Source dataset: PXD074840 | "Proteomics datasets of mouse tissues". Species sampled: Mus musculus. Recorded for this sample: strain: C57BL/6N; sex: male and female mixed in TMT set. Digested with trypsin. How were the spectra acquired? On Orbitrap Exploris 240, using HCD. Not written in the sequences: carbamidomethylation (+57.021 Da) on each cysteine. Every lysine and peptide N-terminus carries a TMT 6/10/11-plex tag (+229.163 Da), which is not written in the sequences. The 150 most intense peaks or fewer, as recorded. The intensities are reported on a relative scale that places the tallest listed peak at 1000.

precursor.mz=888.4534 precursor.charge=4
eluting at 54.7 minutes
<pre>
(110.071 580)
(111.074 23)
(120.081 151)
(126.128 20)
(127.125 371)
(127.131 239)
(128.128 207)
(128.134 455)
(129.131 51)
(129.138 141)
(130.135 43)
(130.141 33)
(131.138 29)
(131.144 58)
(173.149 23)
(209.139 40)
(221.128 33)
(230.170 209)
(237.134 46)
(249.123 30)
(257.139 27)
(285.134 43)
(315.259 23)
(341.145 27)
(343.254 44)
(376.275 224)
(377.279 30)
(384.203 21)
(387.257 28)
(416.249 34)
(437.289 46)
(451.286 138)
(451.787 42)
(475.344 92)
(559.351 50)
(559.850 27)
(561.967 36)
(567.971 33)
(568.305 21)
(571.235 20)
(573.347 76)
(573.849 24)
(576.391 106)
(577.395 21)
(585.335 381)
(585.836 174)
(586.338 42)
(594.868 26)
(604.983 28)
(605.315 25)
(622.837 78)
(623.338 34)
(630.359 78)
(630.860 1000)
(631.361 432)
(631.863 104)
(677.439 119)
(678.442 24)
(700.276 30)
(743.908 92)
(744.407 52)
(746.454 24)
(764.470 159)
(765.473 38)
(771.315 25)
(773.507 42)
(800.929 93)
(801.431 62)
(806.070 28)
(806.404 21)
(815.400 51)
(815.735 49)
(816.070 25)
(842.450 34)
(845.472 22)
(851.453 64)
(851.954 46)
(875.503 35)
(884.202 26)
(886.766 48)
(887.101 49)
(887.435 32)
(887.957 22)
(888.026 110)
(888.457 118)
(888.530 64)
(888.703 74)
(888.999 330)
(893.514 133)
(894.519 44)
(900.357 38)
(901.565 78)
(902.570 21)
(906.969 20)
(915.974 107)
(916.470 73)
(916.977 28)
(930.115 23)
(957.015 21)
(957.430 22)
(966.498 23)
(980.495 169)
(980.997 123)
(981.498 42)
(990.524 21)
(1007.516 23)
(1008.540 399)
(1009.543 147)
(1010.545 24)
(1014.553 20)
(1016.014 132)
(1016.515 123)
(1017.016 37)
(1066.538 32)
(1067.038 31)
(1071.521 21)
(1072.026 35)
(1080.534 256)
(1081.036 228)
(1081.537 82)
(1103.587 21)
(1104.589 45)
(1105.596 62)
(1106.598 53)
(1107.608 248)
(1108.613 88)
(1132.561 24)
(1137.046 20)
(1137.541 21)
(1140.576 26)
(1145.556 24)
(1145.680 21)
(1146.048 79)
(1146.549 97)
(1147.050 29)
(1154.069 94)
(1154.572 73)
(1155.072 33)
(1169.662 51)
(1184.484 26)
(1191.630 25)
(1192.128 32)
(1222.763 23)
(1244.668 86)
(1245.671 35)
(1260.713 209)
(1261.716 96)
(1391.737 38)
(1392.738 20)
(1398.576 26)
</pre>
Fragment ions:
- imm. H, 110.071
- imm. H isotope, 111.074
- imm. F, 120.081
- tag reporter, 126.128
- tag reporter, 127.125
- tag reporter, 127.131
- tag reporter, 128.128
- tag reporter, 128.134
- tag reporter, 129.131
- tag reporter, 129.138
- tag reporter, 130.135
- tag reporter, 130.141
- tag reporter, 131.138
- tag reporter, 131.144
- internal HV-CO, 209.139
- cleaved tag, 230.170
- internal HV, 237.134
- internal FH-CO, 257.139
- internal FH, 285.134
- internal PEN, 341.145
- y1, 376.275
- y1 isotope, 377.279
- internal FHV, 384.203
- b2^2+, 387.257
- b1, 416.249
- b3^2+, 451.286
- b3^2+ isotope, 451.787
- y2, 475.344
- internal PENTE, 571.235
- b5^2+, 573.347
- b5^2+ isotope, 573.849
- y3, 576.391
- y3 isotope, 577.395
- y9^2+, 622.837
- y9^2+ isotope, 623.338
- b6^2+, 630.860
- b6^2+ isotope, 631.361
- b6^2+ 2nd isotope, 631.863
- y4, 677.439
- y4 isotope, 678.442
- internal PENTEE, 700.276
- b8^2+, 743.908
- b8^2+ isotope, 744.407
- y5-H2O, 746.454
- y5, 764.470
- y5 isotope, 765.473
- b2, 773.507
- b9^2+, 800.929
- b9^2+ isotope, 801.431
- b16^3+, 815.400
- b16^3+ isotope, 815.735
- b16^3+ 2nd isotope, 816.070
- b10-H2O^2+, 842.450
- b10^2+, 851.453
- b10^2+ isotope, 851.954
- y6-H2O, 875.503
- parent-NH3^4+, 884.202
- b18^3+, 886.766
- b18^3+ isotope, 887.101
- b18^3+ 2nd isotope, 887.435
- parent^4+, 888.457
- parent^4+ isotope, 888.703
- y6, 893.514
- y6 isotope, 894.519
- b3, 901.565
- b3 isotope, 902.570
- b11-H2O^2+, 906.969
- b11^2+, 915.974
- b11^2+ isotope, 916.470
- b11^2+ 2nd isotope, 916.977
- b12^2+, 980.495
- b12^2+ isotope, 980.997
- b12^2+ 2nd isotope, 981.498
- y7-H2O, 990.524
- y7, 1008.540
- y7 isotope, 1009.543
- y7 2nd isotope, 1010.545
- b13^2+, 1016.014
- b13^2+ isotope, 1016.515
- b13^2+ 2nd isotope, 1017.016
- b14-H2O^2+, 1071.521
- b14-NH3^2+, 1072.026
- b14^2+, 1080.534
- b14^2+ isotope, 1081.036
- b14^2+ 2nd isotope, 1081.537
- y8, 1107.608
- y8 isotope, 1108.613
- y18-H2O^2+, 1137.046
- y18-H2O^2+ isotope, 1137.541
- b5, 1145.680
- y18^2+, 1146.048
- y18^2+ isotope, 1146.549
- y18^2+ 2nd isotope, 1147.050
- b15^2+, 1154.069
- b15^2+ isotope, 1154.572
- b15^2+ 2nd isotope, 1155.072
- y9, 1244.668
- y9 isotope, 1245.671
- b6, 1260.713
- b6 isotope, 1261.716
- y10, 1391.737
- y10 isotope, 1392.738
Best candidate: WKQPFDPENTEEAEFHVDESTTVK, near certain, 99%
Modifications: only the fixed ones; Elemental formula: C151[13C]12H243N34[15N]3O51; Theoretical neutral mass: 3549.7872 Da; Explained intensity: 81%; Backbone bonds with an ion: 21 of 23